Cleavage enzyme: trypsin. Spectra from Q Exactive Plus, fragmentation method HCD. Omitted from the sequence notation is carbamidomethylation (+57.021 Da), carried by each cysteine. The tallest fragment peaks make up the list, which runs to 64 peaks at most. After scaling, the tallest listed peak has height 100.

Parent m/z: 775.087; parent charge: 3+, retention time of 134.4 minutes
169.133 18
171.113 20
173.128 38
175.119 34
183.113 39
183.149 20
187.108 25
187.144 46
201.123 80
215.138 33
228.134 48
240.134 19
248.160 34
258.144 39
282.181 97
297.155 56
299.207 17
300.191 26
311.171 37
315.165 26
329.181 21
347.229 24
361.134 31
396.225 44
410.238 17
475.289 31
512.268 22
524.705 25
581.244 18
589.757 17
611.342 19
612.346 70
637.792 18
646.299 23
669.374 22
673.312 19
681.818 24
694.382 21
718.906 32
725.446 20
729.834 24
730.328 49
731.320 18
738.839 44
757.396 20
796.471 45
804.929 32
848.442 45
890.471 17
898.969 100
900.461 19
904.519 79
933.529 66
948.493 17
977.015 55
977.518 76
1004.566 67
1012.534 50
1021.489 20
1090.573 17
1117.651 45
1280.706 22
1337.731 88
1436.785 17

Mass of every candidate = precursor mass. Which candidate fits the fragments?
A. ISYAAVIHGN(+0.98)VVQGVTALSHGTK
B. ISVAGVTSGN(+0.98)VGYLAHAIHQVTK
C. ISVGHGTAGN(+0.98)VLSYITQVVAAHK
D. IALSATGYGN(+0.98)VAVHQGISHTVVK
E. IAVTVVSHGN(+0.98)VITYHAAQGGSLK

B, namely ISVAGVTSGN(+0.98)VGYLAHAIHQVTK. Count the b and y ions that match: 2 for A, 21 for B, 3 for C, 1 for D and 1 for E.

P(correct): 0.98
Assignments: 171.113 is int(VA) | 173.128 is a2 | 183.113 is b2-H2O | 187.108 is int(SV) | 201.123 is b2 | 228.134 is int(QV) | 240.134 is int(SVA-H2O) | 248.160 is y2 | 258.144 is int(SVA) | 282.181 is b3-H2O | 300.191 is b3 | 311.171 is int(QVT-H2O) | 315.165 is int(SVAG) | 329.181 is int(QVT) | 347.229 is y3 | 361.134 is int(TSGN(+0.98)) | 410.238 is b5-H2O | 475.289 is y4 | 612.346 is y5 | 669.374 is y12 2+ | 718.906 is y13 2+ | 796.471 is y7 | 804.929 is y15 2+ | 848.442 is y16 2+ | 898.969 is y17 2+ | 933.529 is y8 | 948.493 is y18 2+ | 977.015 is y19 2+ | 977.518 is y19 2+ iso1 | 1004.566 is y9 | 1012.534 is y20 2+ | 1117.651 is y10 | 1280.706 is y11 | 1337.731 is y12 | 1436.785 is y13